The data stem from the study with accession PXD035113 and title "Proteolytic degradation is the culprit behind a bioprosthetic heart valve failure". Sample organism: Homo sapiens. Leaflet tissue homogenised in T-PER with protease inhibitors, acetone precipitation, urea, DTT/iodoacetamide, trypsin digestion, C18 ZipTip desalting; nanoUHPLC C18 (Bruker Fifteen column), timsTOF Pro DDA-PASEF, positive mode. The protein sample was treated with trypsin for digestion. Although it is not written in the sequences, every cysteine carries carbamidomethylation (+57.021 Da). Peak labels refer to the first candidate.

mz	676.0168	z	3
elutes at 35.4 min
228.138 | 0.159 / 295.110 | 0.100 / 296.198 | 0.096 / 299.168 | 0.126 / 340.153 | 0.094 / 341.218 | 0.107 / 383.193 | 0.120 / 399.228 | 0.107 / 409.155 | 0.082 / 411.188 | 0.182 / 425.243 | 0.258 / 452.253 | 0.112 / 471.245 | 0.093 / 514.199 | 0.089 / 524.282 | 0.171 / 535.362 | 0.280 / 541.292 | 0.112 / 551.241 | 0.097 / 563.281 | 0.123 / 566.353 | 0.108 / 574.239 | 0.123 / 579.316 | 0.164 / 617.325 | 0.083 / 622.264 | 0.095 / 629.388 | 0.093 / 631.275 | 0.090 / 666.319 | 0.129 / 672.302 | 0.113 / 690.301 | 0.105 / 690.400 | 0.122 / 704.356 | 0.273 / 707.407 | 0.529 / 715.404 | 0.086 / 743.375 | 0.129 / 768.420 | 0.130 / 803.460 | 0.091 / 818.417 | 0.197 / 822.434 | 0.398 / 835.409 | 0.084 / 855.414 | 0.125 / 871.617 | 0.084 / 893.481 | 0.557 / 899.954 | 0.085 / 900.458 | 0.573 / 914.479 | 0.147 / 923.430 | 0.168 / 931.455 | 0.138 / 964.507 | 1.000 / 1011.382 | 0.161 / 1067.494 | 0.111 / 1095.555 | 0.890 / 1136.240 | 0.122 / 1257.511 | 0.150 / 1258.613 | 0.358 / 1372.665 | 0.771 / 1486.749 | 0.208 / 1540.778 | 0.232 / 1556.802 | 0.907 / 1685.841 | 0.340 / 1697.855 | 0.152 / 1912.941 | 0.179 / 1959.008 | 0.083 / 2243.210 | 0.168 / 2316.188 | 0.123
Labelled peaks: y4 = 535.362; y6 = 707.407; y7 = 822.434; y8 = 893.481; y9 = 964.507; y10 = 1095.555; y11 = 1258.613; y12 = 1372.665; y13^2+ = 743.375; y14 = 1556.802; y15 = 1685.841; y16^2+ = 899.954; y17 = 1912.941; b2 = 228.138; b3 = 341.218; b5 = 541.292; b7 = 768.420; b4-H2O = 452.253; b8-NH3 = 914.479; b17-H2O^2+ = 931.455; int YM = 295.110; int NYM = 409.155
Top candidate: LNLEAINYMAADGDFKIK
Certainty: 99%
Chemical formula: C91H144N22O28S
Calculated mass: 2025.0241 Da
Precursor error: +2.2 ppm
Matched intensity: 56%
Bond coverage: 13 of 17